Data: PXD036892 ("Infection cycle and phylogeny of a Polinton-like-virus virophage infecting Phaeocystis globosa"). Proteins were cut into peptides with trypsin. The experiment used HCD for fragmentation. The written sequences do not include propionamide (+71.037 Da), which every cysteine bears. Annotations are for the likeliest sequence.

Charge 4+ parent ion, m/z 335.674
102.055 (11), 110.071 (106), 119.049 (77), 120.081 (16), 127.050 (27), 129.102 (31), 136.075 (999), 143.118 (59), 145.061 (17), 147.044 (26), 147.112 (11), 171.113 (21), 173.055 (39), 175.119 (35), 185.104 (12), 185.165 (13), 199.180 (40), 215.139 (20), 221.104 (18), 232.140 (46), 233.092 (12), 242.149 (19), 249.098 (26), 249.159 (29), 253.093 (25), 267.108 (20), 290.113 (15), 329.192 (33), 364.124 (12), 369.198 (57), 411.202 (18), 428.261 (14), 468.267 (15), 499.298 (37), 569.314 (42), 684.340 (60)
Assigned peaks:
175.12 → y1 +R
232.14 → y2 +G
369.20 → y3 +H
185.10 → y3^2+
468.27 → y4 +V
569.31 → y5 +T
684.34 → y6 +D
411.20 → y7^2+ +H
249.16 → a2
249.10 → internal EH-H2O
253.09 → internal HD
267.11 → internal EH
102.06 → E immonium
110.07 → H immonium
136.08 → Y immonium
Assignment: YLLEHDTVHGR, 0.99
Mods: none
Calculated monoisotopic mass: 1338.6680 Da
Matched intensity: 73%
Backbone bonds with an ion: 7 of 10
Protein match: Glyceraldehyde-3-phosphate dehydrogenase (PANT1444_LOCUS10262, A0A7S0EMD8)
Order not fixed by the main ion series: Y1-E4